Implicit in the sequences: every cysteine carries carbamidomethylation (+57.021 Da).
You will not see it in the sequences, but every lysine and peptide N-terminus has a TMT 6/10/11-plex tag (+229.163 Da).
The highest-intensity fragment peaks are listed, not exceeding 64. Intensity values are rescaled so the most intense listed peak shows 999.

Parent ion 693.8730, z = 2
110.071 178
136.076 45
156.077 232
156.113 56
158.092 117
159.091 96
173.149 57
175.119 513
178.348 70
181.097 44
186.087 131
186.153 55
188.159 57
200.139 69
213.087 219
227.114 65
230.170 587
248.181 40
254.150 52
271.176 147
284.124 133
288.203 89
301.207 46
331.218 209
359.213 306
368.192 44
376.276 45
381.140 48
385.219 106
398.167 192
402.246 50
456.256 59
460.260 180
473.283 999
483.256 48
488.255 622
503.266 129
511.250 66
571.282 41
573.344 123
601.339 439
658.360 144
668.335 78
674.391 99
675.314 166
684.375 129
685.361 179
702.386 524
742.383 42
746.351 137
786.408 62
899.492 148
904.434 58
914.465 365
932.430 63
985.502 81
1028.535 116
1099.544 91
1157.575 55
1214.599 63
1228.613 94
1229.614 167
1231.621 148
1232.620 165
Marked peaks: y1-NH3 = 158.092 | y1 = 175.119 | internal AN = 186.087 | internal PD = 213.087 | tag ion = 230.170 | y2-NH3 = 271.176 | internal PDA = 284.124 | y2 = 288.203 | a1 = 331.218 | b1 = 359.213 | y3-NH3 = 385.219 | internal PDAN = 398.167 | y3 = 402.246 | y4-NH3 = 456.256 | a2 = 460.260 | y4 = 473.283 | b2 = 488.255 | internal PDANI = 511.250 | y5-NH3 = 571.282 | a3 = 573.344 | b3 = 601.339 | y6-NH3 = 668.335 | a4 = 674.391 | b4-H2O = 684.375 | y6 = 685.361 | b4 = 702.386 | y7 = 786.408 | y8 = 899.492 | b6 = 914.465 | b7 = 985.502 | y9 = 1028.535 | b8 = 1099.544
Interpretation: EELTPDANIR
Estimated confidence: firm, 99%
Could also be: -
Monoisotopic mass: 1385.7353 Da; Share of listed intensity explained: 72%; Backbone bonds with an ion: 8 of 9; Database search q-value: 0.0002; Observed mass: 1385.731 Da

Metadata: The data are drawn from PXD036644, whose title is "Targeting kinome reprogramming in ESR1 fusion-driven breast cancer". Species listed for the study: Homo sapiens and Mus musculus. Recorded for this sample: material: patient-derived xenograft tumor; clinical group: ER-positive breast cancer; fraction: 05. The peptides come from proteins digested with trypsin. Fragmentation: HCD; instrument: LTQ Orbitrap.